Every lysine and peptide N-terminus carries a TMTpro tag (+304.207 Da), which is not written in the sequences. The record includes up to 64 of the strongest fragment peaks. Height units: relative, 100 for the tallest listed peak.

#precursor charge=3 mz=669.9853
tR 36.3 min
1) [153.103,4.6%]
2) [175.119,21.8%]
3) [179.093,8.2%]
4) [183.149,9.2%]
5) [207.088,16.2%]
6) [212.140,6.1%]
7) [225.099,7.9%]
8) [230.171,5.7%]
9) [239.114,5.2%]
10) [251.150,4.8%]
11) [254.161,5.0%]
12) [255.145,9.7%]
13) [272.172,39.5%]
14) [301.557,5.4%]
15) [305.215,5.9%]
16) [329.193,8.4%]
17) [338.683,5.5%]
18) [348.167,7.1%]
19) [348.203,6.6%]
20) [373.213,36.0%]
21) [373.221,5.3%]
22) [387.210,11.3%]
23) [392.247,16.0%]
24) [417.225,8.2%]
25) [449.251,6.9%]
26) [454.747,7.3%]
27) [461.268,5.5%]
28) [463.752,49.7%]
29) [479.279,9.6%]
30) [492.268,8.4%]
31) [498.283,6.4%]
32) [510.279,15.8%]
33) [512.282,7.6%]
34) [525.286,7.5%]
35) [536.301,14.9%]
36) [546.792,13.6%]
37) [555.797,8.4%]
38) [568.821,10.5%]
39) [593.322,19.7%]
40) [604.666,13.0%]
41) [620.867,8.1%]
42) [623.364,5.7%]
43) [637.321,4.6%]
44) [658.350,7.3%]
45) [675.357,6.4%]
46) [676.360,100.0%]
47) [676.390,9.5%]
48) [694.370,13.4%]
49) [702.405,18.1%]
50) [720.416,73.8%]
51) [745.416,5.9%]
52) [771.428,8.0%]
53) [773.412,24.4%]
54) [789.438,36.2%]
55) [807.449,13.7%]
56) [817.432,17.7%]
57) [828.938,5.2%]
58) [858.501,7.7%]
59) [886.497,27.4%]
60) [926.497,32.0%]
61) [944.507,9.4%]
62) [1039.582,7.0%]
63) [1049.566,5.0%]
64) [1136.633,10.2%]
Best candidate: SSGGT(ph)PLHS(ph)PLHTPR
Probability: 0.99
Alternative assignments: nothing close
Formula: C74[13C]7H133N23[15N]2O30P2; Calculated mass: 2006.9301 Da; Matched intensity: 66%; From protein: Serine/threonine-protein kinase BRSK1 (Brsk1, Q5RJI5); Location: 511-525; Protein's organism: Mus musculus; Precursor neutral mass: 2006.934 Da
Peak assignments:
mz,ion
175.119,y1
239.114,int HT
251.150,int LH
254.161,y2-H2O
255.145,y2-NH3
272.172,y2
305.215,intact tag
348.203,int PLH
373.221,y3
392.247,b1
449.251,int PLHT
461.268,b2-H2O
463.752,y8-H3PO4(2+)
479.279,b2
492.268,y4-H2O
510.279,y4
512.282,b8-H3PO4(2+)
536.301,b3
568.821,y10-H3PO4(2+)
593.322,b4
623.364,y5
637.321,precursor-H3PO4(3+)
676.360,b5-H3PO4
702.405,y6-H2O
720.416,y6
773.412,b6-H3PO4
789.438,y7-H3PO4
886.497,b7-H3PO4
926.497,y8-H3PO4
1039.582,y9-H3PO4
1136.633,y10-H3PO4

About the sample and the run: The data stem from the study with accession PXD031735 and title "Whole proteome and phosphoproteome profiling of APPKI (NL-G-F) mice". This one is from Mus musculus. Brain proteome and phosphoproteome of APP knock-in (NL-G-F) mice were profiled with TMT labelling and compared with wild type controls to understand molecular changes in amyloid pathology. Sample conditions: material: brain. Digestion: trypsin. Acquisition details: instrument Q Exactive HF, fragmentation HCD.